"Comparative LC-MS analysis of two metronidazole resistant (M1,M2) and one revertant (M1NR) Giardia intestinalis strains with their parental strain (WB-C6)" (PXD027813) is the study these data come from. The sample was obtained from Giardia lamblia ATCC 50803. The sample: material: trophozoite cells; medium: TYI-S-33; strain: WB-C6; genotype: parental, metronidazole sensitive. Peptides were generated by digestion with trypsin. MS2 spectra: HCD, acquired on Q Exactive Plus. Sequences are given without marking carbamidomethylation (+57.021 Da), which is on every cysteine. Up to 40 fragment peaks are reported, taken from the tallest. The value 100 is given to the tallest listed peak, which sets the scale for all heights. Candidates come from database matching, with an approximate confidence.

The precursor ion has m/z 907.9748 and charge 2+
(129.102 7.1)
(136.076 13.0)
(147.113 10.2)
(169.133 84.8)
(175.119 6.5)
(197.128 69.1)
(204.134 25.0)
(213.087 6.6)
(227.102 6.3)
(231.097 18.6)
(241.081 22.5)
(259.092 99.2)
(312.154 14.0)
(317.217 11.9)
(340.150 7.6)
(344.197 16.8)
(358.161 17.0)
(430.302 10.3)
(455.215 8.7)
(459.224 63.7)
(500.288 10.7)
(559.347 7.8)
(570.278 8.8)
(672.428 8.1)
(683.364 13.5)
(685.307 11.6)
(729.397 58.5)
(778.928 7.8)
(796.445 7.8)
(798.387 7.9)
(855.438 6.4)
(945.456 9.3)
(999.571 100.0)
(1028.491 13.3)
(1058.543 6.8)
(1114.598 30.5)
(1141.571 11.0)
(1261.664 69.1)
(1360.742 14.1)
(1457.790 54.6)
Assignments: y1 (147.113) | y2 (204.134) | y3 (317.217) | y4 (430.302) | y5 (559.347) | y6 (672.428) | y9 (999.571) | y9++ (500.288) | y10 (1114.598) | y11 (1261.664) | y12 (1360.742) | y13 (1457.790) | y13++ (729.397) | y14++ (778.928) | b2 (259.092) | b3 (358.161) | b4 (455.215) | y1-H2O (129.102) | b2-H2O (241.081) | b3-H2O (340.150) | a2 (231.097) | int VP-CO (169.133) | int VP (197.128) | int DP (213.087) | int PE (227.102) | int PVF (344.197) | int PVFD (459.224) | int PETLE (570.278) | int PETLEI (683.364)
Possible identities:
- EEVPVFDPETLEIIGK, 0.99
Mods: none | Chemical formula: C83H131N17O28 | Calculated monoisotopic mass: 1813.9349 Da | Mass error: +0.1 ppm | Intensity explained: 89% | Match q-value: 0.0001 | Source protein: Nudix hydrolase (GL50803_0016623, A8BMV8) | Observed mass: 1813.935 Da